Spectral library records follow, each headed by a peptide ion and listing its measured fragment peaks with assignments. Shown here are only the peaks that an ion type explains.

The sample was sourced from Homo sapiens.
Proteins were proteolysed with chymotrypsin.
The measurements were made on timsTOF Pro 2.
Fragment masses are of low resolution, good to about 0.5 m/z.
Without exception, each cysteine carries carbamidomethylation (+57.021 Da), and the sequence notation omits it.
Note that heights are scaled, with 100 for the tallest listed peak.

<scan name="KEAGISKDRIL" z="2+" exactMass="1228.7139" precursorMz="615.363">
<mz_array>240.17 329.21 386.23 401.32 471.32 486.82 499.31 516.34 517.35 551.34 606.38 644.43 731.45 732.46 829.45 901.54 972.57 1101.61</mz_array>
<intensity_array>12 23 15 13 18 56 30 59 11 57 17 12 100 18 12 44 59 30</intensity_array>
<annotation>"b2-H2O" "b3" "b4" "y3" "a5" "y9++" "b5" "y4" "y4 isotope" "y10++" "precursor-H2O++" "y5" "y6" "y6 isotope" "b8" "y8" "y9" "y10"</annotation>
</scan>
Conf.: very strong, 99%

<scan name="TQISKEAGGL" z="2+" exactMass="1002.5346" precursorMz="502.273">
<mz_array>230.11 317.14 412.21 413.20 430.22 540.31 574.38 575.38 687.45 688.46 741.39 756.47 758.42 774.48 775.48 854.48</mz_array>
<intensity_array>16 23 14 16 12 9 57 16 56 22 13 13 13 100 23 22</intensity_array>
<annotation>"b2" "y4" "b4-H2O" "b4-NH3" "b4" "b5-H2O" "y6" "y6 isotope" "b6" "b6 isotope" "b7-NH3" "y8-H2O" "b7" "y8" "y8 isotope" "b9-H2O"</annotation>
</scan>
Conf.: strong, 85%
Competing matches: SQTLKEANL (very weak, 10%)